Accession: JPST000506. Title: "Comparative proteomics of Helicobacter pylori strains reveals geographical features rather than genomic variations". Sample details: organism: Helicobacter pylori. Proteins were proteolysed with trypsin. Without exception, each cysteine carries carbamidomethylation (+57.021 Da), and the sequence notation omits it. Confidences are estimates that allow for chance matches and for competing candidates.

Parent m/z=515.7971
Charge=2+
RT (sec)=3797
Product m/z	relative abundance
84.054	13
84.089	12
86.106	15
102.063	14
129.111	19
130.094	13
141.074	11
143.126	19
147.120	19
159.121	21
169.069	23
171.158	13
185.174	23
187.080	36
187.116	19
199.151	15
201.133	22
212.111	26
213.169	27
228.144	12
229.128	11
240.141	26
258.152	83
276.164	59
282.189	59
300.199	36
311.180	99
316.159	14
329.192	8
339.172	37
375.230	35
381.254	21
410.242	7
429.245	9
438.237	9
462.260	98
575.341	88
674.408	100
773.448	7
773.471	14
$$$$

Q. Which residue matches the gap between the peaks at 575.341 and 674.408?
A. The gap comes to 99.067. The residue that fits is valine (V), residue mass 99.068.

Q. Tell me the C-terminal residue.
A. That is lysine (K).

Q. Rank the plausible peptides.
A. EGAVVISVEK - almost certain, 99%

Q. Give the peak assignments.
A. y6-NH3++ 329.192, b4-H2O+ 339.172, y3+ 375.230, b5-H2O+ 438.237, y4+ 462.260, y5+ 575.341, y6+ 674.408, y7+ 773.471

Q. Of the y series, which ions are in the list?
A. y3, y4, y5, y6 and y7.

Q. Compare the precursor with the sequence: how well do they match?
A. The error is +8.7 ppm relative to the theoretical m/z of 515.7926.